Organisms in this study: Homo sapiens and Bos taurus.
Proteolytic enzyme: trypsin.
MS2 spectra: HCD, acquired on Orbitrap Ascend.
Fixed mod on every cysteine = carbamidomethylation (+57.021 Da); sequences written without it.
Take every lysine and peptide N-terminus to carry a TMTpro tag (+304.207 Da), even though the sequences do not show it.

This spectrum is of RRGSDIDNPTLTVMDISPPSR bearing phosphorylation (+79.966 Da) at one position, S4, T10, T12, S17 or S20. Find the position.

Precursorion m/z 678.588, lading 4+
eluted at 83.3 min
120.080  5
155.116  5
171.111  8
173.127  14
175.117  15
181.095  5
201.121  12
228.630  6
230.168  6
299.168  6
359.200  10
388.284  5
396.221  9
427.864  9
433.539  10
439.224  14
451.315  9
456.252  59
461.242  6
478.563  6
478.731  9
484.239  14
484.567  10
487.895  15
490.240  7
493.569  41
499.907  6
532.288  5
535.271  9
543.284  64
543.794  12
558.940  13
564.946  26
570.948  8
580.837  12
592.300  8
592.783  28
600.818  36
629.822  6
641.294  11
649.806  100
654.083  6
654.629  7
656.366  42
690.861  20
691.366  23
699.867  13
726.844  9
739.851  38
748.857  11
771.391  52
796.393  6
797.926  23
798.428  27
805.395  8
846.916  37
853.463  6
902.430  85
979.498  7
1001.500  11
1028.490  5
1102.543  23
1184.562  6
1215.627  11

S4 is the modified position, so the peptide reads RRGS(ph)DIDNPTLTVMDISPPSR. The site that agrees with b8^3+ at 433.539, b7^2+ at 592.783 and b8^2+ at 649.806 is S4 and not T10. Ion(s) b7^2+ at 592.783, b8^2+ at 649.806 and y10 at 1102.543: match for S4, no match for T12. The fragment evidence, y5 at 543.284, b8^2+ at 649.806 and y8 at 902.430, agrees with S4 but not with S17.

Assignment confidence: very strong, 99%
Annotated peaks:
internal-TV-CO: 173.13
y1: 175.12
internal-TV: 201.12
y4^2+: 228.63
y3: 359.20
b8^3+: 433.54
y4-NH3: 439.22
y4: 456.25
b5^2+: 478.73
b6^2+: 535.27
y5: 543.28
b7-H3PO4^2+: 543.79
b12^3+: 570.95
b7^2+: 592.78
b8-H3PO4^2+: 600.82
b8-NH3^2+: 641.29
b8^2+: 649.81
y6: 656.37
b10-H3PO4^2+: 699.87
b10-H2O^2+: 739.85
b10^2+: 748.86
y7: 771.39
b11-H2O^2+: 796.39
b11^2+: 805.40
b12-H2O^2+: 846.92
y8: 902.43
b15-H3PO4^2+: 979.50
y9: 1001.50
b15^2+: 1028.49
y10: 1102.54
b7: 1184.56
y11: 1215.63